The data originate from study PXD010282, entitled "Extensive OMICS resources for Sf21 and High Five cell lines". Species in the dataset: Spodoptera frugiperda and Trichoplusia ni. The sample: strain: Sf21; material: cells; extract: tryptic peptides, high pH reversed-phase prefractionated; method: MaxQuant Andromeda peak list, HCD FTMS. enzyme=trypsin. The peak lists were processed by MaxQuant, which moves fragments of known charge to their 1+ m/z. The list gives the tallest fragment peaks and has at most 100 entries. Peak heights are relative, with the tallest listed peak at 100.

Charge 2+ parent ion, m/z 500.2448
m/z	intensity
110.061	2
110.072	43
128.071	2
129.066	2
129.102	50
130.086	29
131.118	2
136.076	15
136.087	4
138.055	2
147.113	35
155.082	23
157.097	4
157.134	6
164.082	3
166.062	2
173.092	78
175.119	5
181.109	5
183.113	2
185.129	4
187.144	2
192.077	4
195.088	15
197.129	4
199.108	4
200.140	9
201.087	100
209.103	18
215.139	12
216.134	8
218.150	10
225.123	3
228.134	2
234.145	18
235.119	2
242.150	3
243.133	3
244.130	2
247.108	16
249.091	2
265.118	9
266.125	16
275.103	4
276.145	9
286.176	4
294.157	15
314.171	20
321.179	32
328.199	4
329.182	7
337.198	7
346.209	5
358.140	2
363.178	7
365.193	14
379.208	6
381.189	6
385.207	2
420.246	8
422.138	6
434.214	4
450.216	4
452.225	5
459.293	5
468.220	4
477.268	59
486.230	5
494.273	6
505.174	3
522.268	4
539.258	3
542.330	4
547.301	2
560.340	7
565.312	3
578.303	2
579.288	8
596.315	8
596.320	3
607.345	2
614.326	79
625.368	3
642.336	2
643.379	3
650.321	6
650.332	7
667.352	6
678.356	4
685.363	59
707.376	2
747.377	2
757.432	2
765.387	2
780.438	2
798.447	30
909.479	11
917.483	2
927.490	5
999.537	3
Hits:
1) EYM[Oxidation]TLQAK | 0.90
Formula: C43H70N10O15S
Error: +0.8 ppm
Bonds covered: 6 of 7
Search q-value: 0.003
Precursor neutral mass: 998.475 Da
Peak labels:
129.102,y1-H2O
147.113,y1
130.086,y1-NH3
136.076,Imm-Y
218.150,y2
200.140,y2-H2O
265.118,a2
329.182,y3-NH3
560.340,y5
422.138,b3-H2O
346.209,y3
459.293,y4
542.330,y5-H2O
328.199,y3-H2O
275.103,b2-H2O
643.379,y6-CH4SO
707.376,y6